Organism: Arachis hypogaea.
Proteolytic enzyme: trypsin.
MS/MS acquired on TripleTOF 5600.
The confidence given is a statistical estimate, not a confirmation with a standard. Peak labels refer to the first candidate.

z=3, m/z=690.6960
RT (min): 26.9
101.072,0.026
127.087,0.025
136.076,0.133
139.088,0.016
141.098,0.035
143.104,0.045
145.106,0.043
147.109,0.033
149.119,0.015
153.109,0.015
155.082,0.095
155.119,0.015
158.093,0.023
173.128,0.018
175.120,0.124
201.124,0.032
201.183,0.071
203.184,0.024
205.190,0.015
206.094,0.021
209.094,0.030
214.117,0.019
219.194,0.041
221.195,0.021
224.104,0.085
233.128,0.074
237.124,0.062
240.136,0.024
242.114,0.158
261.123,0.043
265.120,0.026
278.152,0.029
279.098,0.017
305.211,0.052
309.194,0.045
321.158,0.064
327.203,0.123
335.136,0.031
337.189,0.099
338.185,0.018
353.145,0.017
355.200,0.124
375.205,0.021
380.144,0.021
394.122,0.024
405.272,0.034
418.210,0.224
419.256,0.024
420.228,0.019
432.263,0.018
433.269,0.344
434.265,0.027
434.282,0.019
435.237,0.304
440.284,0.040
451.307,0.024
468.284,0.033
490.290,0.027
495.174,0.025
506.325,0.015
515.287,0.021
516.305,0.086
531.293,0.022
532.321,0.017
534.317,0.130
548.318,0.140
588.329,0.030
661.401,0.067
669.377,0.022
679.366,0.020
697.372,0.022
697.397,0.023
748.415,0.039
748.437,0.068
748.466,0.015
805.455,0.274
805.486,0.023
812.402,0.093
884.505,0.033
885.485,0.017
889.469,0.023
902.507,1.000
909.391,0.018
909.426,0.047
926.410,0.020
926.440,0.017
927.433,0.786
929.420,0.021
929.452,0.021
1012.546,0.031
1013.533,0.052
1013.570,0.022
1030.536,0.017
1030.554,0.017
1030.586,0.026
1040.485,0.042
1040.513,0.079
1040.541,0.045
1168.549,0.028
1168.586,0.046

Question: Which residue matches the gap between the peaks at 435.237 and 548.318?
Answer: Measured gap 113.081 versus residue mass 113.084: a match to leucine or isoleucine (L/I).

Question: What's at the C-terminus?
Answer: Arginine, i.e. R.

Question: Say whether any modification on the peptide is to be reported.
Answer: Yes, it bears an iTRAQ 8-plex tag on the N-terminus.

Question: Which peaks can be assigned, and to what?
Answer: 175.120: y1, 338.185: y2, 435.237: y3, 548.318: y4, 661.401: y5, 748.437: y6, 805.455: y7, 902.507: y8, 1030.554: y9, 433.269: b1, 534.317: b2, 697.372: b3, 812.402: b4, 927.433: b5, 1040.513: b6, 1168.586: b7, 158.093: y1-NH3, 321.158: y2-NH3, 418.210: y3-NH3, 531.293: y4-NH3, 884.505: y8-H2O, 885.485: y8-NH3, 1012.546: y9-H2O, 1013.533: y9-NH3, 516.305: b2-H2O, 679.366: b3-H2O, 909.426: b5-H2O, 405.272: a1, 506.325: a2, 669.377: a3, 127.087: int(PG-CO), 155.082: int(PG), 173.128: int(SI-CO), 201.124: int(SI), 224.104: int(PGS-H2O), 233.128: int(PY-CO), 237.124: int(TY-CO), 242.114: int(PGS), 261.123: int(PY), 265.120: int(TY), 279.098: int(YD), 380.144: int(TYD), 394.122: int(YDD), 468.284: int(PGSII), 495.174: int(TYDD), 136.076: Imm-Y, 305.211: whole tag

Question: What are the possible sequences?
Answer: [iTRAQ8plex]-QTYDDIQPGSIIPYR, probability 0.99

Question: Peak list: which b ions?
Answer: b1, b2, b3, b4, b5, b6 and b7.

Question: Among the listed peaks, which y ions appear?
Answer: y1, y2, y3, y4, y5, y6, y7, y8 and y9.

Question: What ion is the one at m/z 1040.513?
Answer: The ion b6 accounts for m/z 1040.513: the first 6 residues (QTYDDI), charge 1+.

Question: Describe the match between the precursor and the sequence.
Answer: The error is -3.6 ppm relative to the theoretical m/z of 690.6985.